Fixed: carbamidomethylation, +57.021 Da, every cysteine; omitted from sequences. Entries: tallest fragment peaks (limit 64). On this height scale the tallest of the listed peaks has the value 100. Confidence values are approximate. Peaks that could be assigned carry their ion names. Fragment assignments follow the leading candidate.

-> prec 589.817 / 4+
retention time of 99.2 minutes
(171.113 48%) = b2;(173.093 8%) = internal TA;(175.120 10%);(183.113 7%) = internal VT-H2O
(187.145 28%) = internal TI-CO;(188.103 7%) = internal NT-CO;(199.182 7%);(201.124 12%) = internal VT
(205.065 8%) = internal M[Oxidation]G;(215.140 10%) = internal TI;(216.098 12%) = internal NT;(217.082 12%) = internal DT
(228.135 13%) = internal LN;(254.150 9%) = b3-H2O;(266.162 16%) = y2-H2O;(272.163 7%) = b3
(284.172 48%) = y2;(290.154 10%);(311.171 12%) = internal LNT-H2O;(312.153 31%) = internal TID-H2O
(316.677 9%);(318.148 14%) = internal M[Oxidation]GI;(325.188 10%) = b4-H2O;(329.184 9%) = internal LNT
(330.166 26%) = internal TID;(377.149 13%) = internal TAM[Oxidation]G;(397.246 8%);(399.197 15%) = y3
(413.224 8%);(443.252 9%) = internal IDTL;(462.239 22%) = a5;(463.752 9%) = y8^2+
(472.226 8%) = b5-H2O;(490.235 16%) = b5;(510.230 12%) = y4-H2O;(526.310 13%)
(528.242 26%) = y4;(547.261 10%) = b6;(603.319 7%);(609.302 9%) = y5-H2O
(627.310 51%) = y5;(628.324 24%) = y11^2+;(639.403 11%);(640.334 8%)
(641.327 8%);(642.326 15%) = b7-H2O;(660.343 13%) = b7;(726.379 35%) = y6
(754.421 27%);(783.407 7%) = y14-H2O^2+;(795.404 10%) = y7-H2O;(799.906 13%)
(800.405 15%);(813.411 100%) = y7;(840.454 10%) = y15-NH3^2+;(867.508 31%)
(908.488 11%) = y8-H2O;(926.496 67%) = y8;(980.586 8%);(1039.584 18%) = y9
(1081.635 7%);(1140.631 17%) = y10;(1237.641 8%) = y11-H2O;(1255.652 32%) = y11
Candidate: AVTAM[Oxidation]GILNTIDTLLSVVEDHK (99%)
Modifications: oxidation on M5; Explained intensity: 82%; Backbone bonds with an ion: 15 of 21; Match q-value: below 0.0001; Protein match: Importin-7 (IPO7, O95373); Protein positions: 605-626; Species: Homo sapiens; Precursor neutral mass: 2355.239 Da; Order taken from the database: A1-V2, A4-M5, L8-I11, H21-K22

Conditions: Sample source (organism): Homo sapiens. Recorded for this sample: time: 3 h; method: label-free. The protein sample was treated with trypsin for digestion. Fragment ions were generated by HCD.